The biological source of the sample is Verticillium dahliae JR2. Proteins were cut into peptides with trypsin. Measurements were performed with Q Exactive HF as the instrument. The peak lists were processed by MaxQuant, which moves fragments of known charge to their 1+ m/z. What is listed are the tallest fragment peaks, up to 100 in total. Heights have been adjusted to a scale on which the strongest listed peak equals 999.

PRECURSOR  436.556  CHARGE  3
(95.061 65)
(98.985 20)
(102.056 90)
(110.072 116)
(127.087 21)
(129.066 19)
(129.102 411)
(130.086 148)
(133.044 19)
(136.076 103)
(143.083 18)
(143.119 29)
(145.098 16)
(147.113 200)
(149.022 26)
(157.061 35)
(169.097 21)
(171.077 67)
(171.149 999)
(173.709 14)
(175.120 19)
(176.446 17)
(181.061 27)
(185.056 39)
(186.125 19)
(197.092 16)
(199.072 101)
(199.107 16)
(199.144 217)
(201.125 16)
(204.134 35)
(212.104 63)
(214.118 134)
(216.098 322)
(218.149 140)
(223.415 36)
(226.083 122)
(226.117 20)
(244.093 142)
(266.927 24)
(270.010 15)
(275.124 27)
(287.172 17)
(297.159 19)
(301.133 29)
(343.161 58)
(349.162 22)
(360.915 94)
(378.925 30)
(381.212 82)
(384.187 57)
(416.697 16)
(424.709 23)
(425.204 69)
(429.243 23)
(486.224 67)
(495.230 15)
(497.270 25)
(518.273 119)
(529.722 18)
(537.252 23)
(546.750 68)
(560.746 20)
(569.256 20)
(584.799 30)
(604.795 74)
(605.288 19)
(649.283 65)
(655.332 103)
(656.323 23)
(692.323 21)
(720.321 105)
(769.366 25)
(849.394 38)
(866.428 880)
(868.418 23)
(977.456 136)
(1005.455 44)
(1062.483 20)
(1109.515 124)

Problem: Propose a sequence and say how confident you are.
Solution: VVNEPNHHYAK
Reliability: 0.99
Could also be: none in contention

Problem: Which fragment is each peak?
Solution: 171.149 = a2, 866.428 = y7, 129.102 = y1-H2O, 216.098 = internal-NE-CO, 199.144 = b2, 147.113 = y1, 130.086 = y1-NH3, 244.093 = internal-NE, 218.149 = y2, 977.456 = y8-H2O, 214.118 = internal-VN, 1109.515 = y9, 226.083 = internal-NE-H2O, 518.273 = y4, 110.072 = immonium H, 720.321 = internal-PNHHYA, 655.332 = y5, 136.076 = immonium Y, 102.056 = immonium E, 381.212 = y3, 604.795 = y10++, 425.204 = b4-NH3, 546.750 = y9-NH3++, 486.224 = internal-PNHH, 649.283 = internal-PNHHY, 212.104 = internal-PN, 343.161 = internal-VNE, 849.394 = y7-NH3, 275.124 = internal-HH, 349.162 = internal-PNH, 186.125 = internal-VN-CO, 201.125 = y2-NH3

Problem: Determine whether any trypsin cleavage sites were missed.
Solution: No.

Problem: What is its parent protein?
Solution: Multifunctional fusion protein (VDGE_03218, A0A444RJ62), residues 59 to 69; number of other genes with the same peptide: 1.